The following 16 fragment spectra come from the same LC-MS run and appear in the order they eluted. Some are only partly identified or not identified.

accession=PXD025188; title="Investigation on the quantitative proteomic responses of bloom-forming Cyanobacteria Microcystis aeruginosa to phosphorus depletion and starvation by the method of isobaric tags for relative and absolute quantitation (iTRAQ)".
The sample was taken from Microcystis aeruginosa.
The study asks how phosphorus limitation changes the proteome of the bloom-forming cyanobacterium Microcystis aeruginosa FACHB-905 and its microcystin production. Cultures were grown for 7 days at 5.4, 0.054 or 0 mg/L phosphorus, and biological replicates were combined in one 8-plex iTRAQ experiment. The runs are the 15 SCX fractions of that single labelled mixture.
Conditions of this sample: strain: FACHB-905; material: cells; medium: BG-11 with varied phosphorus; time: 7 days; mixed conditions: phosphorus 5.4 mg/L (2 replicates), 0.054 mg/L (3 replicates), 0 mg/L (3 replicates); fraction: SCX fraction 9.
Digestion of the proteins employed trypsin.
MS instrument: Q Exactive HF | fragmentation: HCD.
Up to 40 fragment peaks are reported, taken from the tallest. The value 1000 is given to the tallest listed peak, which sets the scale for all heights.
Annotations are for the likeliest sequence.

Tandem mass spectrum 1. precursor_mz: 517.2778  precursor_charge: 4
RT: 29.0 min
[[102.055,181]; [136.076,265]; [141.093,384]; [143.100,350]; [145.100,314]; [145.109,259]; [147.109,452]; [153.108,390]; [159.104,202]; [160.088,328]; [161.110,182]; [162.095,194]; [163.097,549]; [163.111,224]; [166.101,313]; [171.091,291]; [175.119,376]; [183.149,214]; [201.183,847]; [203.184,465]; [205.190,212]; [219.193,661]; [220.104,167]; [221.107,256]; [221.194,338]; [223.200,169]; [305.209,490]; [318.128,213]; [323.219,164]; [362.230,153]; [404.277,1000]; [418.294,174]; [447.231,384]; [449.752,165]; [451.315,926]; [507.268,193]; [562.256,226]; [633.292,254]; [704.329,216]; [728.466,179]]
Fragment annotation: {"102.055": "imm E", "175.119": "y1", "305.209": "whole tag", "447.231": "y4", "562.256": "y5", "633.292": "y6", "704.329": "y7"}
Proposed peptide: M(ox)K(itraq8)TPLTEAVAAADSQGR (90%)
Formula: C79[13C]7H148N25[15N]O30S; Monoisotopic mass: 2065.0781 Da; Neutral mass: 2065.082 Da

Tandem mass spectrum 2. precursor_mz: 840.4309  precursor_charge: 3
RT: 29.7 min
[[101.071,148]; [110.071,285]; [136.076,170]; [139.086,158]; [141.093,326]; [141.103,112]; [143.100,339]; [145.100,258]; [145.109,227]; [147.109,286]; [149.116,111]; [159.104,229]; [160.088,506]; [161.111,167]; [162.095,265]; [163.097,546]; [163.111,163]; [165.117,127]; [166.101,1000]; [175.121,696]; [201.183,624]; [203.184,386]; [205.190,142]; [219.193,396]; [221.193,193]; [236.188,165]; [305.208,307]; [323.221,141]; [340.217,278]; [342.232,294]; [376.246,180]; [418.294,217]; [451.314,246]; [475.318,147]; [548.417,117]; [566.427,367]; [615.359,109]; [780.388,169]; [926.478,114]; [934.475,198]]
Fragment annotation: {"101.071": "imm Q", "110.071": "imm H", "175.121": "y1", "376.246": "b1", "475.318": "b2", "615.359": "y6", "926.478": "y9", "934.475": "b7"}
Proposed peptide: (itraq8)-AVSAGN(deam)EIAVM(ox)EVSSHALAQGR selected as M+1 (30%)
Neutral mass: 2518.271 Da (M+1 peak)

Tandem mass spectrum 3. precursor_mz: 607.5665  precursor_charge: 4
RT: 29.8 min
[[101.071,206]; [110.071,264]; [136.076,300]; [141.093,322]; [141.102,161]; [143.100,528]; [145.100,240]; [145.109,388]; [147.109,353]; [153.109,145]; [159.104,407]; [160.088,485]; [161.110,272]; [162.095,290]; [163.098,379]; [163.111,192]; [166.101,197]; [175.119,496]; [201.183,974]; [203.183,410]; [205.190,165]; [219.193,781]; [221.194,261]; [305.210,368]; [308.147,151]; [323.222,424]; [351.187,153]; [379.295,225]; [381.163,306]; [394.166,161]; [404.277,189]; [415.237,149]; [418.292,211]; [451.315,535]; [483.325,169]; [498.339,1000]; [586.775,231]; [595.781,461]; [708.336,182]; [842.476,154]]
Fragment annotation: {"101.071": "imm Q", "110.071": "imm H", "175.119": "y1", "305.210": "whole tag", "351.187": "b3^2", "404.277": "b1", "498.339": "y4", "586.775": "b7-18^2", "595.781": "b7^2", "708.336": "b10^2", "842.476": "y7"}
Proposed peptide: (itraq8)-VC(cam)HLN(deam)TC(cam)PAGVATQDPLLR (75%)
Neutral mass: 2426.237 Da

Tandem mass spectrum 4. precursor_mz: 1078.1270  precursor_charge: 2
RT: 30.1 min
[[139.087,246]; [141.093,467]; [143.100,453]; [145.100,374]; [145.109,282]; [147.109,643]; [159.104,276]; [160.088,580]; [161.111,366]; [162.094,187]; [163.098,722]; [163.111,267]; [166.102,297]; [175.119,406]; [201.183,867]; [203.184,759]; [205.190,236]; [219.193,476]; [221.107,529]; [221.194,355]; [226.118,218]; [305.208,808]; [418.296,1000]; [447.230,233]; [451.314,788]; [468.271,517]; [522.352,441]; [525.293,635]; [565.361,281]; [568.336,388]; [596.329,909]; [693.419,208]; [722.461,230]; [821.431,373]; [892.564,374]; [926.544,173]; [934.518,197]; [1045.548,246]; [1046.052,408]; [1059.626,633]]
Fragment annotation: {"226.118": "GAP internal", "305.208": "whole tag", "451.314": "y1", "468.271": "b1", "522.352": "y2", "525.293": "b2", "568.336": "a3", "596.329": "b3", "722.461": "y4", "821.431": "b5", "892.564": "y6", "934.518": "b6"}
Proposed peptide: (itraq8)-YGAPQIVNDGITVAK(itraq8) selected as M+1 (98%)
Formula: C83[13C]14H160N24[15N]2O28; Monoisotopic mass: 2153.2306 Da; Neutral mass: 2154.239 Da (M+1 peak)

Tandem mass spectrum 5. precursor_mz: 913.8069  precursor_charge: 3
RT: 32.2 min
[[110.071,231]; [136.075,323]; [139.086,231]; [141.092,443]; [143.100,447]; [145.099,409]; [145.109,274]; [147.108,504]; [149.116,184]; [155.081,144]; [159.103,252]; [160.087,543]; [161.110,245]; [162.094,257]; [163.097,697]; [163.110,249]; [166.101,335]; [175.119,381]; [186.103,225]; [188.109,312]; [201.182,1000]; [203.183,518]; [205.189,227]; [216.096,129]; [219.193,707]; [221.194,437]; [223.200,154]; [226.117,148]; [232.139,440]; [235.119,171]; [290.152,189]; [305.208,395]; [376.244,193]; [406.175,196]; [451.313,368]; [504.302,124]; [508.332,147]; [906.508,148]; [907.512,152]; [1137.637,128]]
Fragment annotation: {"110.071": "imm H", "136.075": "imm Y", "175.119": "y1", "232.139": "y2", "305.208": "whole tag", "376.244": "b1", "504.302": "b2", "906.508": "y8", "907.512": "y8 isotope"}
Proposed peptide: (itraq8)-AQTYSQALC(cam)GPEGYPHLIVDGR selected as M+3 (40%)
Neutral mass: 2738.399 Da (M+3 peak)

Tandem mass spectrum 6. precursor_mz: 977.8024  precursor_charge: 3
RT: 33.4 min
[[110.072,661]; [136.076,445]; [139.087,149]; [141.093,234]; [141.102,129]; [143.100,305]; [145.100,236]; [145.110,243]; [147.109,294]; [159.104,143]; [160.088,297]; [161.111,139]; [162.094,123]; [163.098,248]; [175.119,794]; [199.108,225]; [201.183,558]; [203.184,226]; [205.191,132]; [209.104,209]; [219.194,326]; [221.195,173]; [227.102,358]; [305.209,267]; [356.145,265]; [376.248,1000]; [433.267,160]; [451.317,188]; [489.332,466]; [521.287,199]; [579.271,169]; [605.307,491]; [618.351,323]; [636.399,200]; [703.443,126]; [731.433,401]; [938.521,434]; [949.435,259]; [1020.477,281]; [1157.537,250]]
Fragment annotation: {"110.072": "imm H", "136.076": "imm Y", "175.119": "y1", "199.108": "PE-28 internal", "209.104": "HA internal", "227.102": "PE internal", "305.209": "whole tag", "356.145": "PEE internal", "376.248": "b1", "489.332": "b2", "579.271": "y10^2", "605.307": "y5", "636.399": "b3", "938.521": "b6", "949.435": "y8", "1020.477": "y9", "1157.537": "y10"}
Proposed peptide: (itraq8)-AIFTSNPEEYC(cam)GVHATQDALMDR selected as M+2 (90%)
Formula: C118[13C]7H193N34[15N]O42S2; Monoisotopic mass: 2928.3689 Da; Neutral mass: 2930.385 Da (M+2 peak)

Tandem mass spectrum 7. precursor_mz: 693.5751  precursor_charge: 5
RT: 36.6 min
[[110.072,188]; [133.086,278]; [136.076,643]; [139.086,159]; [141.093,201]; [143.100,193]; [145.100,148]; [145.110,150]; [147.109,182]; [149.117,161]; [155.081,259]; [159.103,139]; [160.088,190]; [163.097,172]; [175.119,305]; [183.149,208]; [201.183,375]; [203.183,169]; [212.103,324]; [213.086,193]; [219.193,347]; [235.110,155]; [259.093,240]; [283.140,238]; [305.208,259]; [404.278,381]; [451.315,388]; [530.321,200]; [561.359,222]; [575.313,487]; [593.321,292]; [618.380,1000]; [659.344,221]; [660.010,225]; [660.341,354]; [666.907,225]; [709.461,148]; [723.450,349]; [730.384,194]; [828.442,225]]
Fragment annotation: {"136.076": "imm Y", "175.119": "y1", "283.140": "PNA internal", "404.278": "b1", "561.359": "b5^2", "618.380": "b6^2", "659.344": "y5", "666.907": "b7^2", "723.450": "b8^2", "730.384": "y6"}
Proposed peptide: (itraq8)-VLGK(itraq8)DNPIIPGFPNAPDTDYANEQLR selected as M+1 (75%) or (itraq8)-VLGK(itraq8)DNPIIPGFPN(deam)APDTDYANEQLR (15%)
Neutral mass: 3462.839 Da (M+1 peak)

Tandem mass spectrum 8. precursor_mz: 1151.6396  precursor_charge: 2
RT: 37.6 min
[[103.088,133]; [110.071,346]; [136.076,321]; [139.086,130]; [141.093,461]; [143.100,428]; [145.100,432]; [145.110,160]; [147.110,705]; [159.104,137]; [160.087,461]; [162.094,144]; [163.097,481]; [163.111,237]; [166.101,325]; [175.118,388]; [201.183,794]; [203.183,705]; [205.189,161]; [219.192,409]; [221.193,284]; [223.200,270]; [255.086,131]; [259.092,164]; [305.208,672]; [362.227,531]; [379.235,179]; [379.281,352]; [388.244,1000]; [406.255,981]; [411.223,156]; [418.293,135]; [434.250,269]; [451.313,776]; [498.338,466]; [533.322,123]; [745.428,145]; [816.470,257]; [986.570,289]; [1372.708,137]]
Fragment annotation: {"136.076": "imm Y", "305.208": "whole tag", "406.255": "b1", "451.313": "y1", "745.428": "b4", "816.470": "b5", "986.570": "y6", "1372.708": "b10"}
Proposed peptide: (itraq8)-TPLEAIEQEGYTTLK(itraq8) selected as M+1 (90%)
Formula: C89[13C]14H169N23[15N]2O33; Monoisotopic mass: 2300.2725 Da; Neutral mass: 2301.265 Da (M+1 peak)

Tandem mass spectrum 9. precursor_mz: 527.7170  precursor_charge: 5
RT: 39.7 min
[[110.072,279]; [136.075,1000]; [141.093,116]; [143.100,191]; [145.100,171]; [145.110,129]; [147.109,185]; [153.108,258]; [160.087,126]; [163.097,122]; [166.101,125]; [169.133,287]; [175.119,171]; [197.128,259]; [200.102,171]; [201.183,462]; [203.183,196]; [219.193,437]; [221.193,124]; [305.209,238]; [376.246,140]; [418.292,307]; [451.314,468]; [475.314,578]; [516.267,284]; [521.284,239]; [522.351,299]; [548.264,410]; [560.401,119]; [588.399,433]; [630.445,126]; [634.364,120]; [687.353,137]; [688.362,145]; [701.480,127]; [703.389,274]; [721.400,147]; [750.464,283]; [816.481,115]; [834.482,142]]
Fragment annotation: {"110.072": "imm H", "136.075": "imm Y", "305.209": "whole tag", "451.314": "y1", "521.284": "b2", "522.351": "y2", "634.364": "b3", "703.389": "b4-18", "721.400": "b4", "834.482": "b5"}
Proposed peptide: (itraq8)-SEISLYPVIPSHLASVIAK(itraq8) selected as M+2 (90%)
Formula: C108[13C]14H202N28[15N]2O33; Monoisotopic mass: 2631.5461 Da; Neutral mass: 2633.549 Da (M+2 peak)

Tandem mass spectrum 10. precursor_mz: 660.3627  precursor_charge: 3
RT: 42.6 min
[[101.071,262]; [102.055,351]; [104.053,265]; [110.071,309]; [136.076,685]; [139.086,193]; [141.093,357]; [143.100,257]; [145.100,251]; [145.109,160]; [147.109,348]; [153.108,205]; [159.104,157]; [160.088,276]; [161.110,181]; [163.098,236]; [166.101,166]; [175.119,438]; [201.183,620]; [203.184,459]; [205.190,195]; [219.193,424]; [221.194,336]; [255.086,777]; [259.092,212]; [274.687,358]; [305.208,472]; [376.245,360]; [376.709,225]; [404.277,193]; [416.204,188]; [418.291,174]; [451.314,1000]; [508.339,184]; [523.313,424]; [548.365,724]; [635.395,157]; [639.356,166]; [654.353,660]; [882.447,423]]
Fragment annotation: {"102.055": "imm E", "104.053": "imm M", "274.687": "y2^2", "305.208": "whole tag", "376.245": "b1", "451.314": "y1", "523.313": "b2", "548.365": "y2", "635.395": "y3", "654.353": "b3", "882.447": "b5"}
Proposed peptide: (itraq8)-AFMPMFAELSPK(itraq8) selected as M+2 (99%)
Formula: C78[13C]14H145N19[15N]2O22S2; Monoisotopic mass: 1976.0725 Da; Neutral mass: 1978.066 Da (M+2 peak)

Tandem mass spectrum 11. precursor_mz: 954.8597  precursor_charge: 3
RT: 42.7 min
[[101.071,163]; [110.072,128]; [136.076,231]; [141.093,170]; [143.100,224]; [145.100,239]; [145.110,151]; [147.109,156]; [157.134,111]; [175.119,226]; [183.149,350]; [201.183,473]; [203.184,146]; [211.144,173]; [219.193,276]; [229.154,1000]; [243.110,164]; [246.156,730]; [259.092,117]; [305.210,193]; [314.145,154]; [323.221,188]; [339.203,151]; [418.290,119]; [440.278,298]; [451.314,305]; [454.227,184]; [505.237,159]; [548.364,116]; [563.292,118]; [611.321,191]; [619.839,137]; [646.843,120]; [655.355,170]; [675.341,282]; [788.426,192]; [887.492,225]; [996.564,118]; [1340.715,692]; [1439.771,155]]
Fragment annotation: {"101.071": "imm Q", "136.076": "imm Y", "175.119": "y1", "246.156": "y2", "305.210": "whole tag", "314.145": "ANQ internal", "339.203": "PLQ internal", "454.227": "PLQD internal", "505.237": "y5", "675.341": "y7", "788.426": "y8", "887.492": "y9", "996.564": "b7", "1340.715": "y13", "1439.771": "y14"}
Proposed peptide: (itraq8)-LAYSSVANQAIVPLQDVLGLGSDAR selected as M+1 (90%)
Formula: C119[13C]7H209N34[15N]O40; Monoisotopic mass: 2860.5601 Da; Neutral mass: 2861.557 Da (M+1 peak)

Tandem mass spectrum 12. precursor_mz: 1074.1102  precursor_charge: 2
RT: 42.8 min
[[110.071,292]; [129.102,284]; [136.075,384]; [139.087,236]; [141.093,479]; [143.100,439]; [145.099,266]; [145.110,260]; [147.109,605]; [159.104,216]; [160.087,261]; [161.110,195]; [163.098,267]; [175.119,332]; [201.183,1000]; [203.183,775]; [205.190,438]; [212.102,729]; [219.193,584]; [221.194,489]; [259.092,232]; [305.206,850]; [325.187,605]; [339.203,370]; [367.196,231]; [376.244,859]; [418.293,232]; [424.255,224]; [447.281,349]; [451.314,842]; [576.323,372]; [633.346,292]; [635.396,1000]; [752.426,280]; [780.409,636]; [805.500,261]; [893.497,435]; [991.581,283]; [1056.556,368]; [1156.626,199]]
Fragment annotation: {"136.075": "imm Y", "376.244": "b1", "447.281": "b2", "451.314": "y1", "576.323": "b3", "633.346": "b4", "635.396": "y3", "780.409": "b5", "805.500": "y5", "893.497": "b6", "991.581": "y6", "1056.556": "b7"}
Proposed peptide: (itraq8)-AAEGFIYVWGLPSK(itraq8) selected as M+1 (99%)
Formula: C89[13C]14H156N22[15N]2O25; Monoisotopic mass: 2145.2084 Da; Neutral mass: 2146.206 Da (M+1 peak)

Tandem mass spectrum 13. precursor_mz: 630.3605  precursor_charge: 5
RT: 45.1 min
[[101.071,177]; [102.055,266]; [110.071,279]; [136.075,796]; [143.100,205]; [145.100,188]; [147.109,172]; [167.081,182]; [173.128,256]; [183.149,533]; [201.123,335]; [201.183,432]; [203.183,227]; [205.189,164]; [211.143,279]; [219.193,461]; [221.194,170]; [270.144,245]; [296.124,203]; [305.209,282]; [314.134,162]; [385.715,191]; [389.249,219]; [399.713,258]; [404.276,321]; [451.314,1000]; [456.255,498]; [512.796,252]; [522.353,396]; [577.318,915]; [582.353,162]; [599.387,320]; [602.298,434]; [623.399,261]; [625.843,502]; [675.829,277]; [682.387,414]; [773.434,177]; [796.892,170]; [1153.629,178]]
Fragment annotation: {"102.055": "imm E", "110.071": "imm H", "136.075": "imm Y", "173.128": "LS-28 internal", "183.149": "PI-28 internal", "201.123": "LS internal", "211.143": "PI internal", "296.124": "PSE-18 internal", "305.209": "whole tag", "314.134": "PSE internal", "399.713": "b4^2", "451.314": "y1", "456.255": "b5^2", "512.796": "b6^2", "522.353": "y2", "577.318": "b7^2", "602.298": "b2", "623.399": "y3", "625.843": "b8^2", "682.387": "b9^2", "773.434": "b11-18^2", "1153.629": "b7"}
Proposed peptide: (itraq8)-C(cam)HPVLLEPILSVTVLAPSEYTAK(itraq8) selected as M+2 (90%)
Formula: C130[13C]14H237N33[15N]2O40S; Monoisotopic mass: 3144.7718 Da; Neutral mass: 3146.766 Da (M+2 peak)

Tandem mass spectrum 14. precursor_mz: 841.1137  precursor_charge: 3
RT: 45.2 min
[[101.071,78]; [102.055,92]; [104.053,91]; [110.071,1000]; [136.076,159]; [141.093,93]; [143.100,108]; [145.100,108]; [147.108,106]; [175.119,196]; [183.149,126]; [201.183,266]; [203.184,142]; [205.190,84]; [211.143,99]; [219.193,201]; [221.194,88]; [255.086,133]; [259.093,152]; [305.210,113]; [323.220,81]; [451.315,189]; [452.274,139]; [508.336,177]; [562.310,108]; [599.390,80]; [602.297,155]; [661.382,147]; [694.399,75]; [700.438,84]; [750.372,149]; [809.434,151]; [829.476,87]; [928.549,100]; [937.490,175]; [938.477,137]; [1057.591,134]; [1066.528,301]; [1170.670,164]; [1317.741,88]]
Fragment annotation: {"101.071": "imm Q", "102.055": "imm E", "110.071": "imm H", "175.119": "y1", "183.149": "PI-28 internal", "211.143": "PI internal", "305.210": "whole tag", "452.274": "b1", "599.390": "y5", "602.297": "b7^2", "694.399": "b3", "700.438": "y6", "809.434": "b4", "829.476": "y7", "928.549": "y8", "938.477": "b5", "1057.591": "y9", "1066.528": "b6", "1170.670": "y10", "1317.741": "y11"}
Proposed peptide: (itraq8)-FLEDEQHFIEVETPILTR selected as M+1 (99%)
Formula: C108[13C]7H178N27[15N]O35; Monoisotopic mass: 2519.3215 Da; Neutral mass: 2520.319 Da (M+1 peak)

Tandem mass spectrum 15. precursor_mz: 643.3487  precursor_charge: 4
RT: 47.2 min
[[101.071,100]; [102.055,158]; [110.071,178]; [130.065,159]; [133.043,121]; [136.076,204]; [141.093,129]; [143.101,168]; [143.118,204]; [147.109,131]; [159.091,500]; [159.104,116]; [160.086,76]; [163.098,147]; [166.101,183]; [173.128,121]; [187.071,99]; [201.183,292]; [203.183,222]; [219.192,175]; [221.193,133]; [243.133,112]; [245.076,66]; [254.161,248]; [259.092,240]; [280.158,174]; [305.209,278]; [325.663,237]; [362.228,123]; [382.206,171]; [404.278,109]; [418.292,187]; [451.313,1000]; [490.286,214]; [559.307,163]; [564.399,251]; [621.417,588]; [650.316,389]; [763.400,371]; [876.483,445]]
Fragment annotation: {"101.071": "imm Q", "102.055": "imm E", "133.043": "imm C(cam)", "159.091": "imm W", "187.071": "AD internal", "243.133": "IE internal", "245.076": "DE internal", "305.209": "whole tag", "362.228": "b1", "451.313": "y1", "490.286": "b2", "564.399": "y2", "621.417": "y3", "650.316": "b3", "763.400": "b4", "876.483": "b5"}
Proposed peptide: (itraq8)-GQC(cam)LLIEEWADESLGLK(itraq8) selected as M+1 (99%)
Formula: C100[13C]14H185N27[15N]2O35S; Monoisotopic mass: 2568.3719 Da; Neutral mass: 2569.366 Da (M+1 peak)

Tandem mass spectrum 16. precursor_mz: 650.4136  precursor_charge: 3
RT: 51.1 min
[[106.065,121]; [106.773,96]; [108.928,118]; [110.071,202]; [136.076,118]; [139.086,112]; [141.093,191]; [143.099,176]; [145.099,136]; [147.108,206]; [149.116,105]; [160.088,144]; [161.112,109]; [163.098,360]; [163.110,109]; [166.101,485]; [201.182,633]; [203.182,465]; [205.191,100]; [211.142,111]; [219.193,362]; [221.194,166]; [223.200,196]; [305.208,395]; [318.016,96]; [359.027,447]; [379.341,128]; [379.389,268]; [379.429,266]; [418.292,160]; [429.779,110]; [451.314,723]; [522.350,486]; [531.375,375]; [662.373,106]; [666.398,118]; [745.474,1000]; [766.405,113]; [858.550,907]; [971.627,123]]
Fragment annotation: {"305.208": "whole tag", "418.292": "b1", "451.314": "y1", "522.350": "y2", "531.375": "b2", "745.474": "b4", "858.550": "b5", "971.627": "b6"}
Proposed peptide: (itraq8)-LIVDLIVEGGLAK(itraq8) selected as M+1 (99%)
Formula: C76[13C]14H158N20[15N]2O24; Monoisotopic mass: 1947.2230 Da; Neutral mass: 1948.219 Da (M+1 peak)